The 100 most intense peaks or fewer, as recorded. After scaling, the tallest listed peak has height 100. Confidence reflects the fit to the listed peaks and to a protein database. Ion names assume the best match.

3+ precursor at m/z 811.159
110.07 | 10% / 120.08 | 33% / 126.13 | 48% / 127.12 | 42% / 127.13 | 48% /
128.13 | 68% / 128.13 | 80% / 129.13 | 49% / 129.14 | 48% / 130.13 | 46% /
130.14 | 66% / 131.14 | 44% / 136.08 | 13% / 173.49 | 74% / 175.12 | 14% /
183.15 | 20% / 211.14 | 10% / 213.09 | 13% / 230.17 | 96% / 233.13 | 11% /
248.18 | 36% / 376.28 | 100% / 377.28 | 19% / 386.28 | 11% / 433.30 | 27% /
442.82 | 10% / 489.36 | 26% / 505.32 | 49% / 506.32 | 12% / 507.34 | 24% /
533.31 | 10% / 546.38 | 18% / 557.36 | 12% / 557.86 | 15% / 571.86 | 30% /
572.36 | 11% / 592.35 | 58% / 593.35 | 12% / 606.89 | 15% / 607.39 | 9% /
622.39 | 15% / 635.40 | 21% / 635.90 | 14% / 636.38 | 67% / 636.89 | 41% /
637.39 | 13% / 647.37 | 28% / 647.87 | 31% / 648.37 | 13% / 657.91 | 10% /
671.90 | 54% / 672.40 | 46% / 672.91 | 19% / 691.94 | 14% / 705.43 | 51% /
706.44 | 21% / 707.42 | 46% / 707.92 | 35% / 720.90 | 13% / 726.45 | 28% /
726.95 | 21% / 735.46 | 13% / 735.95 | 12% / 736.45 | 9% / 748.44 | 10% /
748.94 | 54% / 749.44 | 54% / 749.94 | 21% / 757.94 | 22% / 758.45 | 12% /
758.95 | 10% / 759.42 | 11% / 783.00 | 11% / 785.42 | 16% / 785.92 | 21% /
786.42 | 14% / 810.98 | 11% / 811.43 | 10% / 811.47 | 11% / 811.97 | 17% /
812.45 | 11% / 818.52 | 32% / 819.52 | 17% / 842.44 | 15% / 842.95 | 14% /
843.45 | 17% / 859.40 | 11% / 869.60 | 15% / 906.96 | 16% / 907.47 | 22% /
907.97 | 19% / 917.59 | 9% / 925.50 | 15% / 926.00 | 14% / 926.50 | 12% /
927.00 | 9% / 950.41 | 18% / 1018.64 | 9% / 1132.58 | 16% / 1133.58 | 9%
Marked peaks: 376.28: y1 +K[+229.1629] | 505.32: y2 +E | 592.35: y3 +S | 705.43: y4 +I | 818.52: y5 +L | 917.59: y6 +V | 1018.64: y7 +T | 386.28: b3++ +[+229.1629]-K[+229.1629]LA | 442.82: b4++ +L | 507.34: b5++ +E | 571.86: b6++ +E | 636.38: b7++ +E | 671.90: b8++ +A | 707.42: b9++ +A | 757.94: b10++ +T | 748.94: b10-H2O++ | 230.17: whole tag | 126.13: reporter ion | 127.12: reporter ion | 127.13: reporter ion | 128.13: reporter ion | 128.13: reporter ion | 129.13: reporter ion | 129.14: reporter ion | 130.13: reporter ion | 130.14: reporter ion | 131.14: reporter ion | 377.28: y1 13C | 506.32: y2 13C | 572.36: b6++ 13C | 593.35: y3 13C | 636.89: b7++ 13C | 637.39: b7++ 13C2 | 672.40: b8++ 13C | 672.91: b8++ 13C2 | 706.44: y4 13C | 707.92: b9++ 13C | 749.44: b10-H2O++ 13C | 749.94: b10-H2O++ 13C2 | 758.45: b10++ 13C | 758.95: b10++ 13C2 | 819.52: y5 13C
Ranked matches:
1) [+229.1629]-K[+229.1629]LALEEEAATVLISEK[+229.1629] (99%)
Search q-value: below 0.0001
Precursor neutral mass: 2430.455 Da
Residues the ladder does not order: K1-A3

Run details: The sample is from Sus scrofa domesticus. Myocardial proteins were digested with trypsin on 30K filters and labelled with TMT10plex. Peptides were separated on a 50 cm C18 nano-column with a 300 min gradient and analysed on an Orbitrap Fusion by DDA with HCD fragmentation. The sample: strain: Large White; material: myocardial tissue. Digestion enzyme: trypsin. Measured on Orbitrap Fusion (HCD).